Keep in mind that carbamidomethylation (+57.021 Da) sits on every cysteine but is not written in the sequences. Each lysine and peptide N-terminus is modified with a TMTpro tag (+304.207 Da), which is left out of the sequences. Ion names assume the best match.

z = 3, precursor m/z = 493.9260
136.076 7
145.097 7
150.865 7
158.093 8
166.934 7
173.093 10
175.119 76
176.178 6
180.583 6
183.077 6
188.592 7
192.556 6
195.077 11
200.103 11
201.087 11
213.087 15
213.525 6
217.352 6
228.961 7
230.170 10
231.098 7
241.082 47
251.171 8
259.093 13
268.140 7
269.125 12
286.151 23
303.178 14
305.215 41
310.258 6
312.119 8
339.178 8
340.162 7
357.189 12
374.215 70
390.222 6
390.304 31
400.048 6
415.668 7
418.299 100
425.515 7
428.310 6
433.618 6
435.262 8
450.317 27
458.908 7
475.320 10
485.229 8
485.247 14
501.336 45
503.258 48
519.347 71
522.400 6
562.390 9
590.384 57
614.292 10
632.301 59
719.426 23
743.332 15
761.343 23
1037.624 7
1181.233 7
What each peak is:
175.119: y1+ +R
303.178: y2+ +Q
374.215: y3+ +A
503.258: y4+ +E
632.301: y5+ +E
761.343: y6+ +E
418.299: b1+ +L
519.347: b2+ +T
590.384: b3+ +A
719.426: b4+ +E
158.093: y1-NH3+
286.151: y2-NH3+
357.189: y3-NH3+
485.247: y4-H2O+
614.292: y5-H2O+
743.332: y6-H2O+
501.336: b2-H2O+
390.304: a1+
562.390: a3+
145.097: TA-CO internal
173.093: TA internal
183.077: AE-H2O internal
200.103: AQ internal
201.087: AE internal
231.098: EE-CO internal
241.082: EE-H2O internal
259.093: EE internal
305.215: cleaved tag
Likeliest peptide: LTAEEEEAQR 99%
Formula: C55[13C]7H103N15[15N]2O24
Calculated mass: 1478.7537 Da
Precursor error: +1.6 ppm
Share of listed intensity explained: 76%
Bonds covered: 9 of 9
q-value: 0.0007
Source protein: Sodium/calcium exchanger 2 (Slc8a2, P48768)
Residues: 635-644
Organism: Rattus norvegicus

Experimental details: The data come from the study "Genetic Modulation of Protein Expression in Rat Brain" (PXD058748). Source organism: Rattus norvegicus. Sample details: material: whole brain. The digesting enzyme was trypsin. Acquisition: HCD on Orbitrap Fusion.